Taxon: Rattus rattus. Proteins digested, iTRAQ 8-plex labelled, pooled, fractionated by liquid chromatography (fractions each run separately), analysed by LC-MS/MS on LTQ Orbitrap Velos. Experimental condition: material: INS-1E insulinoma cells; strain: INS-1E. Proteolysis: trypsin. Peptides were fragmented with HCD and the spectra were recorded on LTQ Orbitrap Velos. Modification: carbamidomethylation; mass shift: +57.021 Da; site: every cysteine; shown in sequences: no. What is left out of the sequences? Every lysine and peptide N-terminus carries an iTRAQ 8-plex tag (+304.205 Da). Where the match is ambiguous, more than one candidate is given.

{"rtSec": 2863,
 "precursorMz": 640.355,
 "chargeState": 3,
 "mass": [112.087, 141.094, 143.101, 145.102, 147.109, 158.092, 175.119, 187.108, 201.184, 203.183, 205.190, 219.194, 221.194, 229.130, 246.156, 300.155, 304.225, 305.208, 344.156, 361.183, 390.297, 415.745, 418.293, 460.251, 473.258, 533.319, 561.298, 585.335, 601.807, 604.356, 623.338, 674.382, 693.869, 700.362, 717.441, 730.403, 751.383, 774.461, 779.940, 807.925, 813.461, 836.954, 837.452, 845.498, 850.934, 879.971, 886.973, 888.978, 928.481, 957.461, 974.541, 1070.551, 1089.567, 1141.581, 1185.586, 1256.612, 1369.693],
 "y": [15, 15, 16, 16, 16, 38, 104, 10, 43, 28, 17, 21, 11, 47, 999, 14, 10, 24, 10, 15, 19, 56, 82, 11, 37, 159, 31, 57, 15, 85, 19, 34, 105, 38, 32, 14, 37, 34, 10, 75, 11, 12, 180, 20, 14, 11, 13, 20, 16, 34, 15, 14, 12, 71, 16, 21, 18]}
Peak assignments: 112.09 (imm. R-17); 158.09 (y1-17); 175.12 (y1); 229.13 (y2-17); 246.16 (y2); 300.16 (int. DAL); 305.21 (cleaved tag); 344.16 (y3-17); 361.18 (y3); 390.30 (a1); 415.75 (y7(2+)); 418.29 (b1); 460.25 (y4); 473.26 (y8(2+)); 533.32 (b2); 561.30 (y5); 601.81 (y11(2+)); 604.36 (b3); 623.34 (b9(2+)); 674.38 (y6); 693.87 (y13(2+)); 717.44 (b4); 730.40 (b11(2+)); 751.38 (y14(2+)); 774.46 (b5); 779.94 (b12(2+)); 813.46 (y7-17); 837.45 (b13(2+)); 845.50 (b6); 928.48 (y8-17); 974.54 (b7); 1089.57 (b8); 1185.59 (y11-17); 1369.69 (y13-17)
Candidate: LDALGAEDRLTVDAR, 0.99
Mods: only the fixed ones | Elemental formula: C74[13C]7H139N24[15N]O28 | Bonds covered: 14 of 14 | From protein: ADP-sugar pyrophosphatase (Nudt5, Q6AY63) | Location: 182-196